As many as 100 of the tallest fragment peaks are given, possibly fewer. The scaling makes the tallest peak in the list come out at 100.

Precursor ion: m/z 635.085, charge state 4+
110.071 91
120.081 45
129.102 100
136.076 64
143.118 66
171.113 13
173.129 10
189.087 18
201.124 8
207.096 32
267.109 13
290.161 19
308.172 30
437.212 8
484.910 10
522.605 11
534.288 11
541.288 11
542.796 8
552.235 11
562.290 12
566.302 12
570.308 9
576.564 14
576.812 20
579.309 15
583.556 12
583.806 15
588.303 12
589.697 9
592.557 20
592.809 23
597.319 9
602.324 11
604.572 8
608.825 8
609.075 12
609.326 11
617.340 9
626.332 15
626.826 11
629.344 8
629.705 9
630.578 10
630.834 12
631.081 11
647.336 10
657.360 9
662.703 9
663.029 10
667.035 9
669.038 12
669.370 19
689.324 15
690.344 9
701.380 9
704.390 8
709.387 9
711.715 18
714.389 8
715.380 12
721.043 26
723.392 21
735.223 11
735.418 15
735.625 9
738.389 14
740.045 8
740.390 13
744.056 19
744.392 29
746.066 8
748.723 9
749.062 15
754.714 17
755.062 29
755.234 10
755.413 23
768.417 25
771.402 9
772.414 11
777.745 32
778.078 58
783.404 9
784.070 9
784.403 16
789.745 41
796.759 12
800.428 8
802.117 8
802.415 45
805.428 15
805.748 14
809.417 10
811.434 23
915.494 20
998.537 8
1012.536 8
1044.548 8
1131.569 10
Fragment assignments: 207.096 y2 +TS; 689.324 y5 +RYY; 802.415 y6 +L; 915.494 y7 +L; 1044.548 y8 +E; 1131.569 y9 +S; 662.703 y16+++; 744.056 y18+++ +ED; 789.745 y19+++ +H; 592.557 y19++++; 171.113 b2 +GI; 308.172 b3 +H; 437.212 b4 +E; 552.235 b5 +D; 647.336 b11++; 579.309 b15+++; 669.038 b17+++ +LR; 723.392 b18+++ +Y; 777.745 b19+++ +Y; 811.434 b20+++ +T; 189.087 y2-H2O; 784.403 y6-H2O; 290.161 b3-H2O; 738.389 b13-H2O++; 143.118 a2; 630.578 precursor-H2O++++; 630.834 precursor-NH3++++; 110.071 immonium H; 136.076 immonium Y; 592.809 y19++++ isotope; 631.081 precursor-NH3++++ isotope; 669.370 b17+++ isotope; 744.392 y18+++ isotope; 778.078 b19+++ isotope
Rank 1: GIHEDSQNRKKLSELLRYYTS - 99%
Modifications: none
Matched intensity: 49%
Bonds covered: 14 of 20
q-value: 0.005
Protein: Heat shock protein HSP 90-alpha (HSP90AA1, P07900)
Residues: 448-468
Precursor neutral mass: 2536.311 Da
Order not fixed by the main ion series: G1-I2, S6-K11

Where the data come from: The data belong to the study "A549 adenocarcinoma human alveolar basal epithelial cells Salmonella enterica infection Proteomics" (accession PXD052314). The study covers Escherichia coli and Homo sapiens. Sample details: strain: A549; material: cells. Digestion protocol: none (no protease). MS/MS on Orbitrap Exploris 480, fragmentation by HCD.